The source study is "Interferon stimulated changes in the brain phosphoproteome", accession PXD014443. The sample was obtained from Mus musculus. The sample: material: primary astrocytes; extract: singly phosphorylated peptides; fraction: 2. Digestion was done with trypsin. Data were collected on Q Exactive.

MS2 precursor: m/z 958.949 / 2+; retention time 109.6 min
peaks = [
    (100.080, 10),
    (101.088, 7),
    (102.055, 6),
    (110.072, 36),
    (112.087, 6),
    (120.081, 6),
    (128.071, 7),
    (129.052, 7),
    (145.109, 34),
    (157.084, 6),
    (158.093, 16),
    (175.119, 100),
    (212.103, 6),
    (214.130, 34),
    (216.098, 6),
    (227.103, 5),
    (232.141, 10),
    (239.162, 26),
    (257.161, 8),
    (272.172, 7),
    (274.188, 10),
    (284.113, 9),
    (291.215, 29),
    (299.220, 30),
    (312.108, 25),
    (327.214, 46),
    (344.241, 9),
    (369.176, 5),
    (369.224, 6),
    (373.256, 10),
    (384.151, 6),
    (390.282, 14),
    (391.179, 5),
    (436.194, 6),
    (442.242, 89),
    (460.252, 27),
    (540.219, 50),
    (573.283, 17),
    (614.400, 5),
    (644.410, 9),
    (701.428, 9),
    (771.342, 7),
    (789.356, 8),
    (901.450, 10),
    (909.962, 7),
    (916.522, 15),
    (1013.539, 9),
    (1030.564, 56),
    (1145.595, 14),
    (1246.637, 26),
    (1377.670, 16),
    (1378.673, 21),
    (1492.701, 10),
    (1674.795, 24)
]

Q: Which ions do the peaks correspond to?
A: 175.119 [y1 +R], 274.188 [y2 +V], 373.256 [y3 +V], 614.400 [y5 +QL], 701.428 [y6 +S], 916.522 [y8 +TN], 1030.564 [y9 +N], 1145.595 [y10 +D], 1246.637 [y11 +T], 1377.670 [y12 +M], 1492.701 [y13 +D], 312.108 [b1 +(+144.10)-S(+79.97)], 540.219 [b3 +LD], 158.093 [y1-NH3], 257.161 [y2-NH3], 1013.539 [y9-NH3], 327.214 [b2-H3PO4], 442.242 [b3-H3PO4], 573.283 [b4-H3PO4], 789.356 [b6-H3PO4], 284.113 [a1], 909.962 [parent-H3PO4^2], 216.098 [int NT], 112.087 [R-NH3 immonium], 145.109 [intact tag], 1378.673 [y12 isotope]

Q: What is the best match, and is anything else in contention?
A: (+144.10)-S(+79.97)LDMTDNTNSQLVVR
Assignment confidence: very strong, 99%

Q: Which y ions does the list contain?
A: y1, y2, y3, y5, y6, y8, y9, y10, y11, y12 and y13.

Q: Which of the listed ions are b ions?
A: b1 and b3.

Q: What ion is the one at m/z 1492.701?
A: The ion at m/z 1492.701 is y13, corresponding to the last 13 residues (DMTDNTNSQLVVR), charge 1+.

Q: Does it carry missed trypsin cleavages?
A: No.